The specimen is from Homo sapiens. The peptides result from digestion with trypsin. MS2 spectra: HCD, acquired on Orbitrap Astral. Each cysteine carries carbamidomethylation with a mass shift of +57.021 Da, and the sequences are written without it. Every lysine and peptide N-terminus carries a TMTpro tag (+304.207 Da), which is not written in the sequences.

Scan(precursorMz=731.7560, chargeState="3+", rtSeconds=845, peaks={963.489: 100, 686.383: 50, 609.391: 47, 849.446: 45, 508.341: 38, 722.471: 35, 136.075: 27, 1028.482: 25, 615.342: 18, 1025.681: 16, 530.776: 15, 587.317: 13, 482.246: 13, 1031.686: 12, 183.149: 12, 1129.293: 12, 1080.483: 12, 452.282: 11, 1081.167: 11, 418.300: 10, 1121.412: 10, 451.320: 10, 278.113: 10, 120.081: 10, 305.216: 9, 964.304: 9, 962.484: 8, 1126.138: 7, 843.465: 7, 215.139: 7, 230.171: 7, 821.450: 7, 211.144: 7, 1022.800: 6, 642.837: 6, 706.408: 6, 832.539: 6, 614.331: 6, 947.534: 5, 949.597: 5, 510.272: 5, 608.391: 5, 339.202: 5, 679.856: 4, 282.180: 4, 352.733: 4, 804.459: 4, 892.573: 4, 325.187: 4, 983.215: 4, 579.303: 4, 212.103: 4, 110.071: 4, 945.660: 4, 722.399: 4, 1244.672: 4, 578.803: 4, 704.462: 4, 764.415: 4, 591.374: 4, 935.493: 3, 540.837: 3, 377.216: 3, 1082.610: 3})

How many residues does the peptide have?
Peptide length = 15 residues.

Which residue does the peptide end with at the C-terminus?
Lysine, i.e. K.

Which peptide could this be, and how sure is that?
1. FYAYNPLAGGLLTGK | 99%

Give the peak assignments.
imm(F) = 120.081, imm(Y) = 136.075, int PL-CO = 183.149, int PL = 211.144, int NP = 212.103, int LT = 215.139, int YN = 278.113, int PLA = 282.180, tag ion = 305.216, int NPL = 325.187, int PLAG = 339.202, y4-H2O^2 = 352.733, y1 = 451.320, b1 = 452.282, y2 = 508.341, y3-H2O = 591.374, y3 = 609.391, b2 = 615.342, b3 = 686.383, y4-H2O = 704.462, y4 = 722.471, a4 = 821.450, b4 = 849.446, y6 = 892.573, a5 = 935.493, y7 = 949.597, b5 = 963.489, b8 = 1244.672

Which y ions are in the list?
y1, y2, y3, y4, y6 and y7.